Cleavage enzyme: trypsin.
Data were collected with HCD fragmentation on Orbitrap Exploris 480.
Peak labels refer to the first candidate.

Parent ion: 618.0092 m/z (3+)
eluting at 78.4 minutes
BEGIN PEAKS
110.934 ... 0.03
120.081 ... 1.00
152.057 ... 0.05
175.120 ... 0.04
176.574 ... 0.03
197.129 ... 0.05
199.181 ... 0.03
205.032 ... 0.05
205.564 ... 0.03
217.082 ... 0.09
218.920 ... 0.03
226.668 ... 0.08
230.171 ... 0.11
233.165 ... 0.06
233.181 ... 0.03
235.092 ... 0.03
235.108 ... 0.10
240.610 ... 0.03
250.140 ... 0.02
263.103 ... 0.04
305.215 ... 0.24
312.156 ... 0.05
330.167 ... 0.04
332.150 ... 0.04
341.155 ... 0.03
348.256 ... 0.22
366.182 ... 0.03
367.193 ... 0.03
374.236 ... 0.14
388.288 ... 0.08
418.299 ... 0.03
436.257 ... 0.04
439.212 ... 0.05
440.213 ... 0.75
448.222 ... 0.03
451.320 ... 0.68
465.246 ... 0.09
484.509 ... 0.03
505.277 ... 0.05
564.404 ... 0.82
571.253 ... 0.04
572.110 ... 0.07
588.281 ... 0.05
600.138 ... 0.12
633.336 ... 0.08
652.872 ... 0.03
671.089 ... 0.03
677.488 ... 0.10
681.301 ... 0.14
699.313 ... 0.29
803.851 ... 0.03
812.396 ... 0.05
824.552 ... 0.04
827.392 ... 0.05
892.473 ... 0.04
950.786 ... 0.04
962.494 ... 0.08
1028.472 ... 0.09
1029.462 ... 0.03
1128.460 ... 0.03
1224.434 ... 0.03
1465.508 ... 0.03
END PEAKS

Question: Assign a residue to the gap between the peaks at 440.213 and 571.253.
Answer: The spacing comes out at 131.040. That corresponds to methionine (M), residue mass 131.040.

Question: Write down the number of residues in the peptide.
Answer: 10 residues long.

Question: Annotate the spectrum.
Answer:
y1+ +K(tmtpro)	451.320
y2+ +L	564.404
y3+ +I	677.488
y4+ +F	824.552
b1+ +(tmtpro)-C(diox)	440.213
b2+ +M	571.253
b3+ +Q	699.313
b4+ +L	812.396
b6+ +TD	1028.472
b3-H2O+	681.301
internal TD	217.082
internal DF-CO	235.108
internal DF	263.103
internal LTD-H2O	312.156
internal LTD	330.167
immonium F	120.081
intact tag	305.215

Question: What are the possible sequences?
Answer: (tmtpro)-C(diox)MQLTDFILK(tmtpro) (prob. 90%)